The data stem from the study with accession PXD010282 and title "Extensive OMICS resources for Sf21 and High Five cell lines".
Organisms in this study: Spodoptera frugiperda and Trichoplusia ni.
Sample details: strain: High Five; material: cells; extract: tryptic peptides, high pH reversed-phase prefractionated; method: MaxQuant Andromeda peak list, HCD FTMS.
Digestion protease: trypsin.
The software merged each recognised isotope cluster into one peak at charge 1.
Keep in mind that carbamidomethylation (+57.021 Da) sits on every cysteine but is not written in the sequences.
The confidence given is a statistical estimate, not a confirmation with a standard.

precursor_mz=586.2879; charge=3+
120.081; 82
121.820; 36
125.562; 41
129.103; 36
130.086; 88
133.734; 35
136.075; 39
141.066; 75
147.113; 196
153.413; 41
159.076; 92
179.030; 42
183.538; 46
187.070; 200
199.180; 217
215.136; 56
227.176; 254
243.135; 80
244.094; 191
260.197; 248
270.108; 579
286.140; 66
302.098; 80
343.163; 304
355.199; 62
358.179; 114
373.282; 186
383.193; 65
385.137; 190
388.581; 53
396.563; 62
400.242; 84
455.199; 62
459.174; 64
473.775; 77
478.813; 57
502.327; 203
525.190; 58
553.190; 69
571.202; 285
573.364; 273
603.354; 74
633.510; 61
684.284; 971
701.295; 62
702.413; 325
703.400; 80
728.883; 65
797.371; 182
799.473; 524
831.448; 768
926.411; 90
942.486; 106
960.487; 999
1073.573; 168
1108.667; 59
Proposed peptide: ADDPGDLLEEEAELLK (high, 99%)
Elemental formula: C75H121N17O31 | Calculated monoisotopic mass: 1755.8414 Da | Precursor error: +0.2 ppm | Cleavages seen: 12 of 15 | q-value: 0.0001 | Species: Trichoplusia ni | Neutral mass: 1755.842 Da
Identified fragments: 129.103: y1-H2O, 130.086: y1-NH3, 147.113: y1, 159.076: a2, 187.070: b2, 199.180: int(LL-CO), 227.176: int(LL), 243.135: int(LE), 260.197: y2, 270.108: int(DPG), 286.140: int(GDL), 302.098: b3, 373.282: y3, 383.193: int(PGDL), 385.137: int(DDPG), 459.174: int(EEEA), 502.327: y4, 553.190: b6-H2O, 571.202: b6, 573.364: y5, 684.284: b7, 702.413: y6, 797.371: b8, 831.448: y7, 926.411: b9, 942.486: y8-H2O, 960.487: y8, 1073.573: y9